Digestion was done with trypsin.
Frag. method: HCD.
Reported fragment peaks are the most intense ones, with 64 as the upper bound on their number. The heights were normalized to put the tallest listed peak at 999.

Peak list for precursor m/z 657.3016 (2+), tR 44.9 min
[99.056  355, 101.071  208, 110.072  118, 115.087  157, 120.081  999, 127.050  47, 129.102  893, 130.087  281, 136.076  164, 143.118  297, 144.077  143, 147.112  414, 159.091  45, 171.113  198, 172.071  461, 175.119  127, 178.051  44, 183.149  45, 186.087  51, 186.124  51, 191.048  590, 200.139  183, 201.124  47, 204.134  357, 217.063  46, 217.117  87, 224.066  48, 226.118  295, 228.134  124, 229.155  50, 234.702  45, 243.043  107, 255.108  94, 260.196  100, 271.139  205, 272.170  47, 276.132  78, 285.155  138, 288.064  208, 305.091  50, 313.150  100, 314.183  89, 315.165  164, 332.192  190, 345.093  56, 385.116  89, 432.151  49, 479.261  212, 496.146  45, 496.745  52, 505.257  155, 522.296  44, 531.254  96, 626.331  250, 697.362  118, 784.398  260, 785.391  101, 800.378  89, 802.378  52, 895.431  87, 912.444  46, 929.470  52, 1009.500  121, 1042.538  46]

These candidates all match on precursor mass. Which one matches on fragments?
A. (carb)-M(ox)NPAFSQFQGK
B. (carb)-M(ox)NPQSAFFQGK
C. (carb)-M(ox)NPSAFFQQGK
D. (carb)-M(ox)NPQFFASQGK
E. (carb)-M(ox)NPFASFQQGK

Best fit: B
Matched b and y ion counts: 9 for A, 11 for B, 8 for C, 9 for D and 8 for E.

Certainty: 0.99
Matched peaks:
y1	147.112
y2	204.134
y3	332.192
y4	479.261
y5	626.331
y6	697.362
y7	784.398
y9	1009.500
y9^2	505.257
b1	191.048
b2	305.091
y1-H2O	129.102
y1-NH3	130.087
y2-H2O	186.124
y3-H2O	314.183
y3-NH3	315.165
y8-NH3	895.431
y9-NH3^2	496.745
b2-NH3	288.064
b3-NH3	385.116
QG internal	186.087
PQ internal	226.118
FQ internal	276.132
PQS internal	313.150
PQSAF internal	531.254
immonium Q	101.071
immonium F	120.081